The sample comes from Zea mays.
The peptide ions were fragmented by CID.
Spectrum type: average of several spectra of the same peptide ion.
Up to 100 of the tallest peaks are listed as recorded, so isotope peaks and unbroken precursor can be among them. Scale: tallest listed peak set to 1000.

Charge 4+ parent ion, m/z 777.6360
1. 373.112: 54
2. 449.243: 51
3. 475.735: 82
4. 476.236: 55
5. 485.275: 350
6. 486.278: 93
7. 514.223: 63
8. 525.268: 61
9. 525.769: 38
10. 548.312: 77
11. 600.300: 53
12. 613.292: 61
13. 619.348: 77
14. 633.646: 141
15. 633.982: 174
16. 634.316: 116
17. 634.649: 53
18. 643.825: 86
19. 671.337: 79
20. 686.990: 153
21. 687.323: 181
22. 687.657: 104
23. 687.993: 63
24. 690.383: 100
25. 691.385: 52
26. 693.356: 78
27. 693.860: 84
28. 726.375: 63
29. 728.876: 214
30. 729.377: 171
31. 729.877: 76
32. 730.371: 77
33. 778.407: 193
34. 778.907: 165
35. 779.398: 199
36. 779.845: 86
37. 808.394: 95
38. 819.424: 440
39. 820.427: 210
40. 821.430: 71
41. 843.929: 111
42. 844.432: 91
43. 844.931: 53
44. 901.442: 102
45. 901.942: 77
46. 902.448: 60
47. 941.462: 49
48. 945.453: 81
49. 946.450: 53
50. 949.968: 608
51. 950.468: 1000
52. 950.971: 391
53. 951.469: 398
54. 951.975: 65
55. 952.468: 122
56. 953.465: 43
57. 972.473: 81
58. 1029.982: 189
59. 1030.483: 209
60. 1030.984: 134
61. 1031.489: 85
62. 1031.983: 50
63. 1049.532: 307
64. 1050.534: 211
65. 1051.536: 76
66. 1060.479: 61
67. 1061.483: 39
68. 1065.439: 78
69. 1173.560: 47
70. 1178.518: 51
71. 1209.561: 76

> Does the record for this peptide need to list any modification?
Yes: carbamidomethylation on C11.

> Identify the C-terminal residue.
Arginine (R)

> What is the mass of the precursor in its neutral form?
With 1.00728 as the proton mass, (m/z − 1.00728) × 4 = 3106.515 Da.

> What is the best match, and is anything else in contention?
TPLHVAAEMVC[+57.0215]PDMVAVLLDHHADPNVR, 0.99

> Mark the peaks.
485.275 y4, 600.300 y5 +D, 671.337 y6 +A, 808.394 y7 +H, 945.453 y8 +H, 1060.479 y9 +D, 1173.560 y10 +L, 643.825 y11++ +L, 693.356 y12++ +V, 728.876 y13++ +A, 843.929 y15++ +MV, 901.442 y16++ +D, 949.968 y17++ +P, 633.646 y17+++, 1029.982 y18++ +C[+57.0215], 686.990 y18+++, 449.243 b4, 548.312 b5 +V, 619.348 b6 +A, 690.383 b7 +A, 819.424 b8 +E, 950.468 b9 +M, 475.735 b9++, 1049.532 b10 +V, 525.268 b10++, 1209.561 b11 +C[+57.0215], 941.462 y17-NH3++, 373.112 int(C[+57.0215]PD), 514.223 int(PDMVA), 613.292 int(PDMVAV), 476.236 b9++ 13C, 486.278 y4 13C, 525.769 b10++ 13C, 633.982 y17+++ 13C, 634.316 y17+++ 13C2, 634.649 y17+++ 13C3, 687.323 y18+++ 13C, 687.657 y18+++ 13C2, 687.993 y18+++ 13C3, 691.385 b7 13C, 693.860 y12++ 13C, 729.377 y13++ 13C, 729.877 y13++ 13C2, 730.371 y13++ 13C3, 820.427 b8 13C, 821.430 b8 13C2, 844.432 y15++ 13C, 844.931 y15++ 13C2, 901.942 y16++ 13C, 902.448 y16++ 13C2, 946.450 y8 13C, 951.469 b9 13C, 952.468 b9 13C2, 953.465 b9 13C3, 1030.483 y18++ 13C, 1030.984 y18++ 13C2, 1031.489 y18++ 13C3, 1050.534 b10 13C, 1051.536 b10 13C2, 1061.483 y9 13C